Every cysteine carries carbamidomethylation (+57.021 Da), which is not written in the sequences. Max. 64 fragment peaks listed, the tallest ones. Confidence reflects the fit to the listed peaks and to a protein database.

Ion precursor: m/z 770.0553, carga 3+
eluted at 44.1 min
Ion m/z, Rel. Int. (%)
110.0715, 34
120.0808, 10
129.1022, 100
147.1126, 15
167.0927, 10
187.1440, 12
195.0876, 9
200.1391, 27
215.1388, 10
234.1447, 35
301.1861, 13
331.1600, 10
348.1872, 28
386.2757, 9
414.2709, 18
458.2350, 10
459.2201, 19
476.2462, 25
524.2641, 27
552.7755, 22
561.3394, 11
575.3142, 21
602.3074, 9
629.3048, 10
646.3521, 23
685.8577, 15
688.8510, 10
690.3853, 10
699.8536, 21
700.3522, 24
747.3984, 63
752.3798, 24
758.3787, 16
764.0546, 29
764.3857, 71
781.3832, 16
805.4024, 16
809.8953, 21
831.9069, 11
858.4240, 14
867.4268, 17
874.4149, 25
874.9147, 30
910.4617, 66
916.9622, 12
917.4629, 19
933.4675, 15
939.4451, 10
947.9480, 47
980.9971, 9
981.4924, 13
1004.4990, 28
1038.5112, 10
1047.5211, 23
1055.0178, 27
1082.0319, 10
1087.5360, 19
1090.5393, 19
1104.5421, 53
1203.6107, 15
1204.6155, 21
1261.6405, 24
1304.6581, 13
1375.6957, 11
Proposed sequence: KATLFEDGAATVGHYTAVQNSK
Est. probability: 99%
Modifications: none | Elemental formula: C101H158N28O34 | Monoisotopic mass: 2307.1495 Da | Bond coverage: 20 of 21 | Protein match: Cyclin-dependent kinase 5 activator 1 (CDK5R1, Q15078) | Organism: Homo sapiens | Residues the ladder does not order: G8-A9
Peak assignments: 129.1022 = y1-H2O, 764.3857 = parent-NH3³⁺, 910.4617 = y8, 747.3984 = y7, 1104.5421 = y10, 947.9480 = y18²⁺, 234.1447 = y2, 110.0715 = immonium H, 874.9147 = y17²⁺+i, 764.0546 = parent-H2O³⁺, 348.1872 = y3, 1004.4990 = b10, 524.2641 = y9²⁺, 1055.0178 = y20²⁺, 200.1391 = b2, 476.2462 = y4, 874.4149 = y17²⁺, 752.3798 = y15²⁺, 1261.6405 = b13, 700.3522 = b14²⁺+i, 1047.5211 = y9, 646.3521 = y6, 552.7755 = y10²⁺, 699.8536 = b14²⁺, 809.8953 = y16²⁺, 1204.6155 = b12, 575.3142 = y5, 459.2201 = y4-NH3, 1087.5360 = b11-H2O, 1090.5393 = y21²⁺, 917.4629 = b18²⁺+i, 414.2709 = b4, 867.4268 = b17²⁺, 805.4024 = b7, 781.3832 = b15²⁺, 147.1126 = y1, 933.4675 = b9, 1203.6107 = y11, 858.4240 = b17-H2O²⁺, 1304.6581 = y12, 981.4924 = b19²⁺+i, 301.1861 = b3, 187.1440 = internal-TL-CO, 916.9622 = b18²⁺, 1375.6957 = y13, 561.3394 = b5, 831.9069 = b16²⁺, 690.3853 = b6, 120.0808 = immonium F, 167.0927 = internal-GH-CO, 331.1600 = y3-NH3, 458.2350 = y4-H2O, 215.1388 = internal-TL, 195.0876 = internal-GH, 602.3074 = y11²⁺, 386.2757 = a4, 980.9971 = b19²⁺

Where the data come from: The sample material stems from Homo sapiens. Protein digestion was performed with trypsin. How were the ions fragmented? By HCD.